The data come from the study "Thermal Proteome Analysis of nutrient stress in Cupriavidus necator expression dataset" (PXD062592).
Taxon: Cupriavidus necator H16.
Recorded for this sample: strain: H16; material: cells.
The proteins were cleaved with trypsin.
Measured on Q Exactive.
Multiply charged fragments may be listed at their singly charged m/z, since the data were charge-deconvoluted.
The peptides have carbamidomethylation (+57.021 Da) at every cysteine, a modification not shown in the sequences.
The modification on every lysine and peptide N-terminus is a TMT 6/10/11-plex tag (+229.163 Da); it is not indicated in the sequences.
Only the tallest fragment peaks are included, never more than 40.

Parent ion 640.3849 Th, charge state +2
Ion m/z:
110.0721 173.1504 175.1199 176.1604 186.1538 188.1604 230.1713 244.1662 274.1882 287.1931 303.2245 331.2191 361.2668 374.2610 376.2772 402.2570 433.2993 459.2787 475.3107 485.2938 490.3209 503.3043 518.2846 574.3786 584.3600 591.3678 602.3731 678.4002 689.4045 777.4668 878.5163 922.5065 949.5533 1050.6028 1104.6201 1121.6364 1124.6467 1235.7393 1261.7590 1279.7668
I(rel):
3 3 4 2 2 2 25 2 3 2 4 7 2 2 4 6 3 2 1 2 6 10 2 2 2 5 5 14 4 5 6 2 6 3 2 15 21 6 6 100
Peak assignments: 230.1713 -> tag ion; 303.2245 -> a1; 331.2191 -> b1; 374.2610 -> a2; 376.2772 -> y1; 402.2570 -> b2; 433.2993 -> y2; 475.3107 -> a3; 485.2938 -> b3-H2O; 490.3209 -> y3; 503.3043 -> b3; 574.3786 -> a4; 584.3600 -> b4-H2O; 591.3678 -> y4; 602.3731 -> b4; 678.4002 -> y5; 689.4045 -> b5; 777.4668 -> y6; 878.5163 -> y7; 949.5533 -> y8; 1279.7668 -> precursor
Ranked matches:
1. TATVSTGGK (confidence 0.99)
Chemical formula: C49[13C]8H100N12[15N]2O18
Calculated monoisotopic mass: 1278.7549 Da
Matched intensity: 72%
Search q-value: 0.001
Organism: Cupriavidus necator
Precursor neutral mass: 1278.755 Da
Order taken from the database: none